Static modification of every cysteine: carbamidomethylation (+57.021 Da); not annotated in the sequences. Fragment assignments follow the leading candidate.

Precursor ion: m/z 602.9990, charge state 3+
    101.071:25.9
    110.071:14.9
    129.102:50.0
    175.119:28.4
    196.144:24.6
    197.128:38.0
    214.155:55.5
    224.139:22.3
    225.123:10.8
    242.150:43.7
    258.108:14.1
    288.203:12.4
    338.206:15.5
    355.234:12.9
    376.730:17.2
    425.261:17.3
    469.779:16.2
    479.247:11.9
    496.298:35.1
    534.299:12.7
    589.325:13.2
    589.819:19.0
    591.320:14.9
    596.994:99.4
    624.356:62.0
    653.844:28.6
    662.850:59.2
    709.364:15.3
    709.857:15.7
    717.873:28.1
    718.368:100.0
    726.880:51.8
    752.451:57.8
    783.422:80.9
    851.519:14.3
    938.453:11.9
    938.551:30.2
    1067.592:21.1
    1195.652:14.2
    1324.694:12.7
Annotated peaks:
m/z 101.071: a1
m/z 110.071: immonium H
m/z 175.119: y1
m/z 214.155: a2
m/z 224.139: b2-H2O
m/z 225.123: b2-NH3
m/z 242.150: b2
m/z 258.108: internal QE
m/z 288.203: y2
m/z 338.206: b3-NH3
m/z 355.234: b3
m/z 376.730: y6++
m/z 425.261: y3
m/z 469.779: y8++
m/z 496.298: y4
m/z 534.299: y9++
m/z 589.325: y10-H2O++
m/z 589.819: y10-NH3++
m/z 596.994: precursor-H2O+++
m/z 624.356: y5
m/z 653.844: y11-H2O++
m/z 662.850: y11++
m/z 717.873: y12-H2O++
m/z 718.368: y12-NH3++
m/z 726.880: y12++
m/z 752.451: y6
m/z 783.422: y13++
m/z 851.519: y7
m/z 938.453: b8-H2O
m/z 938.551: y8
m/z 1067.592: y9
m/z 1195.652: y10
m/z 1324.694: y11
Ranked matches:
* QLLQEQESVKQAHLR (confidence 99%)
PTMs: none; Formula: C77H131N25O25; Theoretical neutral mass: 1805.9748 Da; Share of listed intensity explained: 86%; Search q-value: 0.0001; Protein match: Desmoplakin (DSP, P15924); Organism: Homo sapiens; Precursor neutral mass: 1805.975 Da; Order taken from the database: Q1-L2

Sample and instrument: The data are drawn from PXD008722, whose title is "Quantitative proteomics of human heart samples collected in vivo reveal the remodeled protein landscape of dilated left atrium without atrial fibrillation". Material from Homo sapiens was analysed. Digested with trypsin. Instrument: Q Exactive, HCD.